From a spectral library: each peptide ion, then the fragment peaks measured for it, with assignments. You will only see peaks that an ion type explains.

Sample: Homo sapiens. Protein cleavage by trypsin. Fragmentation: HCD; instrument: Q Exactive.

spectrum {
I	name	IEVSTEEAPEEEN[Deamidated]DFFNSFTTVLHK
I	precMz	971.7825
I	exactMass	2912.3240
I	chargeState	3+
        MZ  intensity        Ion
================================
    215.14       0.45        a2+
    227.10       0.10 internal-PE
    231.10       0.05 internal-TE
    243.13       1.00        b2+
    251.15       0.06 internal-LH
    259.09       0.05 internal-EE
    266.16       0.08    y2-H2O+
    284.17       0.18        y2+
    298.14       0.05 internal-EAP
    330.13       0.05 internal-EEA
    342.20       0.16        b3+
    356.15       0.11 internal-PEE
    360.14       0.05 internal-TEE
    397.25       0.15        y3+
    431.18       0.04 internal-TEEA
    447.17       0.06 internal-STEE
    485.19       0.08 internal-PEEE
    496.33       0.07        y4+
    597.38       0.07        y5+
    600.21       0.08 internal-PEEEN[Deamidated]
    698.42       0.13        y6+
    715.24       0.13 internal-PEEEN[Deamidated]D
    845.48       0.09        y7+
    859.39       0.05        b8+
    914.92       0.03      y15++
    932.52       0.15        y8+
   1018.97       0.06  y17-H2O++
   1019.46       0.09  y17-NH3++
   1027.97       0.44      y17++
   1046.56       0.21        y9+
   1054.98       0.05  y18-NH3++
   1063.49       0.15      y18++
   1119.01       0.03  y19-H2O++
   1128.01       0.04      y19++
   1193.63       0.18       y10+
   1243.07       0.04      y21++
   1286.57       0.04      y22++
   1287.08       0.08 y22++ isotope
   1336.10       0.04      y23++
   1340.71       0.10       y11+
   1455.72       0.07       y12+
   1456.73       0.08 y12+ isotope
   1570.75       0.09       y13+
   1699.78       0.08       y14+
   1828.83       0.04       y15+
   2054.94       0.16       y17+
}
Match confidence: 98%